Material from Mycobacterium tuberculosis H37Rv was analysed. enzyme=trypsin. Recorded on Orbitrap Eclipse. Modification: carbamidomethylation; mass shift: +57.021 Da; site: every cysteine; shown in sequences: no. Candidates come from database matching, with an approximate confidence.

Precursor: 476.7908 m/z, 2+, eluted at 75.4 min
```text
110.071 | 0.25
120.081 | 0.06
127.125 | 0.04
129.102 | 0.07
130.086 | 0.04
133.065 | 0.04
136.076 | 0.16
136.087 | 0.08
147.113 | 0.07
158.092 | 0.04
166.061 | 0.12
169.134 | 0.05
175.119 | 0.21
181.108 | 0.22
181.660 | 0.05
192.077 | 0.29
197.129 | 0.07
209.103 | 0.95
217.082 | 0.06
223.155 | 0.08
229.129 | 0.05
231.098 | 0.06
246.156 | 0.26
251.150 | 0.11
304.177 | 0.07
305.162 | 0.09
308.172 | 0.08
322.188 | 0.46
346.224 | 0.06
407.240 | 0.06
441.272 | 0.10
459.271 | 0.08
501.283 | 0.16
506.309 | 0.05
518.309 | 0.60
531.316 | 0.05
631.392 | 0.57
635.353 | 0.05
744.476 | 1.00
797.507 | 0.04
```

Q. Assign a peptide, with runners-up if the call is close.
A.
1. AHLLPVFR | confident, 99%

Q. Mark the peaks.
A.
- 744.476: y6+
- 209.103: b2+
- 518.309: y4+
- 631.392: b6+
- 322.188: b3+
- 110.071: Imm-H
- 181.108: a2+
- 175.119: y1+
- 501.283: y4-NH3+
- 251.150: int(HL)
- 441.272: y7++
- 305.162: y2-NH3+
- 223.155: int(HL-CO)
- 304.177: b3-H2O+
- 197.129: int(PV)
- 120.081: Imm-F
- 169.134: int(PV-CO)
- 158.092: y1-NH3+
Another precursor seems to contribute: GIHVVEYTEAALK/3 at m/z 477.26, with y1+ 147.113, b3+ 308.172, b4+ 407.240, b5+ 506.309, y5+ 531.316, b6+ 635.353